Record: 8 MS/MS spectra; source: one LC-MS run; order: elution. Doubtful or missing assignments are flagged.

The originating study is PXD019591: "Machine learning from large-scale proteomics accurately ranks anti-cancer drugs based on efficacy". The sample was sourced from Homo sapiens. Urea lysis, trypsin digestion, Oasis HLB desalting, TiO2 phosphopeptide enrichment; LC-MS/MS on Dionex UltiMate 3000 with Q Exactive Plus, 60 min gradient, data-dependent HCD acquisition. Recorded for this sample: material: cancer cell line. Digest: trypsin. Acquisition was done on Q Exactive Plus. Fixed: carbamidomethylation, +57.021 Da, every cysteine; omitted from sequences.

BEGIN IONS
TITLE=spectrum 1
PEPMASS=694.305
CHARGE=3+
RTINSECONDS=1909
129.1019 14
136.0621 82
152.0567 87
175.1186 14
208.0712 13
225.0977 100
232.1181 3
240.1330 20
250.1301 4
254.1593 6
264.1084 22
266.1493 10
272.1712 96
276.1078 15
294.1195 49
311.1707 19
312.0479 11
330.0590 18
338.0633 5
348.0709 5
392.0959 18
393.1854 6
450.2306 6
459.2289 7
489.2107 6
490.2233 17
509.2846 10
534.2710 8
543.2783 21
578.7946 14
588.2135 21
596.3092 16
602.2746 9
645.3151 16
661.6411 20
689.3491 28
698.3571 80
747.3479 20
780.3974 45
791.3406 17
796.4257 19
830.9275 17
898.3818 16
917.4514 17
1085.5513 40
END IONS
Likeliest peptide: SHS(ph)PVPAAAPAHSPSPAS(ph)PR
P(correct): 90%
Alternative assignments: SHS(ph)PVPAAAPAHSPS(ph)PASPR 5%
The fragments leave the site open.
Chemical formula: C83H131N27O32P2
Explained intensity: 65%
Backbone bonds with an ion: 7 of 19
Measured neutral mass: 2079.893 Da
Annotation (best match): 225.0977 is b2 | 272.1712 is y2 | 698.3571 is y15-H3PO4++ | 294.1195 is b3-H3PO4 | 780.3974 is y8-H3PO4 | 1085.5513 is y11-H3PO4 | 543.2783 is y11-H3PO4++ | 588.2135 is b5 | 747.3479 is y15++ | 240.1330 is PAA internal | 661.6411 is prec-H3PO4+++ | 796.4257 is y17-H3PO4++ | 311.1707 is PAAA internal | 392.0959 is b3 | 791.3406 is y7 | 917.4514 is y9-H3PO4 | 898.3818 is b9 | 645.3151 is b14-H3PO4++ | 596.3092 is y6-H3PO4 | 578.7946 is y12-H3PO4++ | 175.1186 is y1 | 509.2846 is y5-H3PO4 | 459.2289 is y9-H3PO4++ | 254.1593 is y2-H2O | 489.2107 is b10-H2O++ | 393.1854 is PAHS internal

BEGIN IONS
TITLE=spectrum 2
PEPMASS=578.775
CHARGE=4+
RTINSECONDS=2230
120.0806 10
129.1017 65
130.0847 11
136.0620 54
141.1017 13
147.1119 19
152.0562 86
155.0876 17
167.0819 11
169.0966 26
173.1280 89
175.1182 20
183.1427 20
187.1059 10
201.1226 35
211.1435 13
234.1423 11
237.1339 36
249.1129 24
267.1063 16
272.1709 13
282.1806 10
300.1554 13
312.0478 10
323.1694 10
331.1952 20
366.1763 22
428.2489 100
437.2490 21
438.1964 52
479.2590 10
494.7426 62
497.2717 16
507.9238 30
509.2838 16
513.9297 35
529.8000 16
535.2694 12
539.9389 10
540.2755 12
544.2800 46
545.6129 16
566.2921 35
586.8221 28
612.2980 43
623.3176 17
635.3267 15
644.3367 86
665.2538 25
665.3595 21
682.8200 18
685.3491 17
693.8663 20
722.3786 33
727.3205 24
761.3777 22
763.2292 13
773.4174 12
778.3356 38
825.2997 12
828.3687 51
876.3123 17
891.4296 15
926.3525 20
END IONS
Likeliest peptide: SLVHEVGKPPQDVTDDS(ph)PPSK
P(correct): 99%
Chemical formula: C96H155N26O38P
Explained intensity: 56%
Backbone bonds with an ion: 13 of 20
Measured neutral mass: 2311.071 Da
Annotation: 428.2489 is y4 | 173.1280 is a2 | 644.3367 is b12++ | 129.1017 is y1-H2O | 438.1964 is PPQD internal | 828.3687 is y8-H3PO4 | 612.2980 is y6-H3PO4 | 237.1339 is VH internal | 566.2921 is b5 | 201.1226 is b2 | 722.3786 is b7 | 586.8221 is b11++ | 727.3205 is y7-H3PO4 | 366.1763 is VHE internal | 665.3595 is b6 | 437.2490 is b4 | 331.1952 is y3 | 926.3525 is y8 | 693.8663 is b13++ | 147.1119 is y1 | 682.8200 is y13-H3PO4++ | 685.3491 is b13-NH3++ | 497.2717 is y5-H3PO4 | 267.1063 is HE internal | 635.3267 is b12-H2O++ | 825.2997 is y7 | 130.0847 is y1-NH3 | 234.1423 is y2 | 282.1806 is b3-H2O | 323.1694 is PPQ internal | 479.2590 is LVHE internal

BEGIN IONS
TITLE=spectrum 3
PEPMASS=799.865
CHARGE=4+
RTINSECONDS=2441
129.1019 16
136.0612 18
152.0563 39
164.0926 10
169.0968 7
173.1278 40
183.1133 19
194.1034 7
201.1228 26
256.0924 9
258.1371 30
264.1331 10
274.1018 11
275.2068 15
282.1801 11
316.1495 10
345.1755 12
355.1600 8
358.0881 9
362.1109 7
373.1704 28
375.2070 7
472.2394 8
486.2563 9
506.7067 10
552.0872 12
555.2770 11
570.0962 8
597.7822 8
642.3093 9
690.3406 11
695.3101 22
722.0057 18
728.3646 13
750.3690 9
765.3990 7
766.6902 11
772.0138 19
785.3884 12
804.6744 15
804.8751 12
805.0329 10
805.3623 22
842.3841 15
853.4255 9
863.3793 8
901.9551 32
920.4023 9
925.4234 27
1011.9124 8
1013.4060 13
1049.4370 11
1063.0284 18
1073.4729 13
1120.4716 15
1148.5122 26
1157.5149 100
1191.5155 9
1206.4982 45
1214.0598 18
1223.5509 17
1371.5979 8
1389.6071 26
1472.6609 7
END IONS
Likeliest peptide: VTVDTGVIPASEEKAET(ph)PTAAEDDNEGDKK
P(correct): 60%
Alternative assignments: VTVDTGVIPAS(ph)EEKAETPTAAEDDNEGDKK 30%
The fragments leave the site open.
Measured neutral mass: 3195.431 Da
Annotation (best match): 1157.5149 is y22-H3PO4++ | 1206.4982 is y22++ | 173.1278 is a2 | 373.1704 is VDTG internal | 201.1228 is b2 | 1389.6071 is y13 | 805.3623 is y7 | 695.3101 is y13++ | 183.1133 is b2-H2O | 1214.0598 is y23-H3PO4++ | 129.1019 is y1-H2O | 1120.4716 is y10 | 804.6744 is y22+++ | 275.2068 is y2 | 1073.4729 is y20-H3PO4++ | 1049.4370 is y9 | 282.1801 is b3-H2O | 555.2770 is b6-H2O | 274.1018 is DTG internal | 690.3406 is y6 | 316.1495 is TVD internal | 642.3093 is PASEEK internal | 256.0924 is DTG-H2O internal | 1191.5155 is y11 | 920.4023 is y8 | 1371.5979 is y13-H2O | 169.0968 is PA internal | 1472.6609 is y14-H3PO4

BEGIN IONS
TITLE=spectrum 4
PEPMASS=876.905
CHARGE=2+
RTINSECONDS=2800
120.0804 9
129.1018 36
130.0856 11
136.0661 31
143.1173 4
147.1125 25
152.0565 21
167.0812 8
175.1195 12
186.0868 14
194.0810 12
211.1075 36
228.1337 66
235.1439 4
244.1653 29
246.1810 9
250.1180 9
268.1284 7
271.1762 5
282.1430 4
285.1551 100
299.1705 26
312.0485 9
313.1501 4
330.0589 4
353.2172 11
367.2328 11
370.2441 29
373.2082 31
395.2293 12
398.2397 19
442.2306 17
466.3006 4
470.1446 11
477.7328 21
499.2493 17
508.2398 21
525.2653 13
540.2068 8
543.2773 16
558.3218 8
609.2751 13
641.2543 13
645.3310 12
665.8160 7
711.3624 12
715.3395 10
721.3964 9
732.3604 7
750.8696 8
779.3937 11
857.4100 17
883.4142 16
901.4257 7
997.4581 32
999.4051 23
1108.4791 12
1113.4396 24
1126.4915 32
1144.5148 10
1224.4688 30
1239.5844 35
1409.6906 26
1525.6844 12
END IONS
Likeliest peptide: VQGLLENGDSVTS(ph)PEK
P(correct): 99%
Chemical formula: C70H118N19O31P
Explained intensity: 52%
Backbone bonds with an ion: 9 of 15
Measured neutral mass: 1751.795 Da
Annotation: 285.1551 is b3 | 228.1337 is b2 | 211.1075 is b2-NH3 | 129.1018 is y1-H2O | 373.2082 is y3 | 1224.4688 is y11-H2O | 370.2441 is a4 | 299.1705 is QGL internal | 147.1125 is y1 | 1113.4396 is y10 | 999.4051 is y9 | 508.2398 is y10-H3PO4++ | 398.2397 is b4 | 442.2306 is y4-H3PO4 | 543.2773 is y5-H3PO4 | 186.0868 is QG internal | 641.2543 is y5 | 1525.6844 is y14 | 130.0856 is y1-NH3 | 1144.5148 is y11-H3PO4 | 540.2068 is y4 | 268.1284 is b3-NH3 | 901.4257 is y9-H3PO4

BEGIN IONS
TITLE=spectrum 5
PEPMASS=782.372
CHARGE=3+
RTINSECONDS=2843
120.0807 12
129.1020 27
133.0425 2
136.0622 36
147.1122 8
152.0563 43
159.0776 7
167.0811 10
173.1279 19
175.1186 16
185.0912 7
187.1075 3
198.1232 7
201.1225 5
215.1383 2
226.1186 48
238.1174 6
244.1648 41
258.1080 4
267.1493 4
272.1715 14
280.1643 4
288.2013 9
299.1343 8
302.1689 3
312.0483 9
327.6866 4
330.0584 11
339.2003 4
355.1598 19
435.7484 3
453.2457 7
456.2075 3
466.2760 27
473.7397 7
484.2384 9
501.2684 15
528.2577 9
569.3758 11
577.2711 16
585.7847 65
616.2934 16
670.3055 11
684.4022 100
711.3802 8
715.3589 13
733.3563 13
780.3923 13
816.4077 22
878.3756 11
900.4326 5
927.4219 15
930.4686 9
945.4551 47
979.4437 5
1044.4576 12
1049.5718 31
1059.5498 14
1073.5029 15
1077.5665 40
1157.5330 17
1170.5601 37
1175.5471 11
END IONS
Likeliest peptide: ASAS(ph)PDRIPSLPQETVDQEPK
P(correct): 95%
Chemical formula: C96H158N27O39P
Explained intensity: 58%
Backbone bonds with an ion: 12 of 20
Measured neutral mass: 2344.094 Da
Annotation: 585.7847 is y10++ | 226.1186 is PQ internal | 945.4551 is y8 | 244.1648 is y2 | 1077.5665 is b11-H3PO4 | 1170.5601 is y10 | 129.1020 is y1-H2O | 816.4077 is y7 | 355.1598 is PQE internal | 173.1279 is SL-CO internal | 1157.5330 is b11-H2O | 577.2711 is y10-NH3++ | 616.2934 is y5 | 1073.5029 is y9 | 501.2684 is y4 | 780.3923 is b8-H3PO4 | 715.3589 is y6 | 1044.4576 is b10-H2O | 878.3756 is b8 | 670.3055 is PQETVD internal | 1175.5471 is b11 | 167.0811 is PS-H2O internal | 484.2384 is y4-NH3 | 528.2577 is y9-H2O++ | 147.1122 is y1 | 299.1343 is b4-H3PO4 | 159.0776 is b2 | 185.0912 is PS internal | 198.1232 is PQ-CO internal | 201.1225 is SL internal | 258.1080 is QE internal | 339.2003 is LPQ internal | 456.2075 is PQET internal | 187.1075 is y3++

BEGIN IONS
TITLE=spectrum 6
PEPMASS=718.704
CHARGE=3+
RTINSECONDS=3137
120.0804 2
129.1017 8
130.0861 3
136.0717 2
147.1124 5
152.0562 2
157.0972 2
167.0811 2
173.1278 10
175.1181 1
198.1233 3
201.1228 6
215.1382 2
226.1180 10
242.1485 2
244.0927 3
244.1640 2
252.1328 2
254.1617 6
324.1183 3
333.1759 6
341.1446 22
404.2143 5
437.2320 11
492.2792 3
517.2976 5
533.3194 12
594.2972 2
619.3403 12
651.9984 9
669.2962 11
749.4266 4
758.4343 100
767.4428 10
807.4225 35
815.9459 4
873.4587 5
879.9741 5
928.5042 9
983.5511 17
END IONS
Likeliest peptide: LSPQDPRPLS(ph)PGALQLAGEK
P(correct): 99%
Chemical formula: C91H153N26O32P
Explained intensity: 81%
Backbone bonds with an ion: 8 of 19
Measured neutral mass: 2153.090 Da
Annotation: 758.4343 is y7 | 807.4225 is y15++ | 341.1446 is PQD internal | 983.5511 is y10 | 437.2320 is b8-H2O++ | 226.1180 is PQ internal | 173.1278 is a2 | 928.5042 is y18-H3PO4++ | 651.9984 is y18+++ | 129.1017 is y1-H2O | 201.1228 is b2 | 333.1759 is y3 | 254.1617 is PR internal | 879.9741 is y17-H3PO4++ | 517.2976 is y5 | 404.2143 is y4 | 147.1124 is y1 | 873.4587 is b8-H2O | 815.9459 is y16-H3PO4++ | 198.1233 is PQ-CO internal | 130.0861 is y1-NH3 | 244.0927 is QD internal | 492.2792 is y10++ | 594.2972 is PQDPR internal | 242.1485 is LQ internal

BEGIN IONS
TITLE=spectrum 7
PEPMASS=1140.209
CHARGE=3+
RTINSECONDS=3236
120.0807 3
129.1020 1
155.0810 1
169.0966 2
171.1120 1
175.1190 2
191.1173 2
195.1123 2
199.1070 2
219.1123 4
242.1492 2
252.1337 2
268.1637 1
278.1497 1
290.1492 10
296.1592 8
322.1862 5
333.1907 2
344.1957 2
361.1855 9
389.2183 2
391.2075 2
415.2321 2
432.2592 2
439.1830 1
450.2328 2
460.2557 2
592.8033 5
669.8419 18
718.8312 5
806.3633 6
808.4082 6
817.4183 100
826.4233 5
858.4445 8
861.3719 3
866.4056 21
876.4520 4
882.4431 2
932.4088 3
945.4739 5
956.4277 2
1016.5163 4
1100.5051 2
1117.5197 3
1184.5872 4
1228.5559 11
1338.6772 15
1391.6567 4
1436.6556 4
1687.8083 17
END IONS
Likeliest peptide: AFAAVPTSHPPEDAPAQPPTPGPAASPEQLS(ph)FR
P(correct): 60%
Alternative assignments: AFAAVPTSHPPEDAPAQPPTPGPAAS(ph)PEQLSFR 30%
The fragments leave the site open.
Measured neutral mass: 3417.605 Da
Annotation (best match): 817.4183 is y16-H3PO4++ | 866.4056 is y16++ | 669.8419 is y13-H3PO4++ | 1687.8083 is b17 | 1338.6772 is y13-H3PO4 | 290.1492 is b3 | 361.1855 is b4 | 858.4445 is y7-H3PO4 | 296.1592 is PPT internal | 718.8312 is y13++ | 945.4739 is y8-H3PO4 | 322.1862 is y2 | 592.8033 is y11-H3PO4++ | 1016.5163 is y9-H3PO4 | 1391.6567 is b14 | 1436.6556 is y13 | 219.1123 is b2 | 120.0807 is immonium F | 252.1337 is PGP internal | 460.2557 is b5 | 175.1190 is y1 | 195.1123 is PP internal | 242.1492 is QL internal | 191.1173 is a2 | 882.4431 is b9 | 391.2075 is y3-H3PO4 | 432.2592 is a5 | 169.0966 is AP internal | 956.4277 is y7 | 333.1907 is a4 | 199.1070 is PT internal | 450.2328 is PPTPG internal | 389.2183 is FAAV internal | 439.1830 is PPED internal | 268.1637 is AVP internal | 155.0810 is PG internal | 278.1497 is PPT-H2O internal | 171.1120 is AV internal

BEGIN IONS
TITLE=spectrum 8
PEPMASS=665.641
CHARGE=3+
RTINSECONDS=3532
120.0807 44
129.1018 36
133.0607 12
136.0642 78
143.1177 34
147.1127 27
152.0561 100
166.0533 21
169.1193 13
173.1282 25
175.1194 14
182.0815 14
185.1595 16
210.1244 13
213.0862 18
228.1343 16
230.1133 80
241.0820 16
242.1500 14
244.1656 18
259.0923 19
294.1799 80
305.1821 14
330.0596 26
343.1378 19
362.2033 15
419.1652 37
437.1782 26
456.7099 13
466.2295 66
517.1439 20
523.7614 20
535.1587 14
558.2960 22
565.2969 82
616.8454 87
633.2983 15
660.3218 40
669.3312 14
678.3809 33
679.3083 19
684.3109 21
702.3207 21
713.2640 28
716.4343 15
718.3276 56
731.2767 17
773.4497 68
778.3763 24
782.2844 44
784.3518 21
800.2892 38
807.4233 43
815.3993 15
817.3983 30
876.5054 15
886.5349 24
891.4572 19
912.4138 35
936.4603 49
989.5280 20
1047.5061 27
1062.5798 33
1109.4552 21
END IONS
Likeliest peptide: ES(ph)HTPVSIQEEIVGDFK
P(correct): 50%
Alternative assignments: ESHT(ph)PVSIQEEIVGDFK 45%
The fragments leave the site open.
Measured neutral mass: 1993.901 Da
Annotation (best match): 565.2969 is y5 | 294.1799 is y2 | 466.2295 is y4 | 936.4603 is y8 | 120.0807 is immonium F | 807.4233 is y7 | 800.2892 is b7-H2O | 129.1018 is y1-H2O | 678.3809 is y6 | 713.2640 is b6-H2O | 1047.5061 is y9-NH3 | 147.1127 is y1 | 437.1782 is b4-H3PO4 | 523.7614 is y9-H2O++ | 517.1439 is b4-H2O | 731.2767 is b6 | 633.2983 is b6-H3PO4 | 535.1587 is b4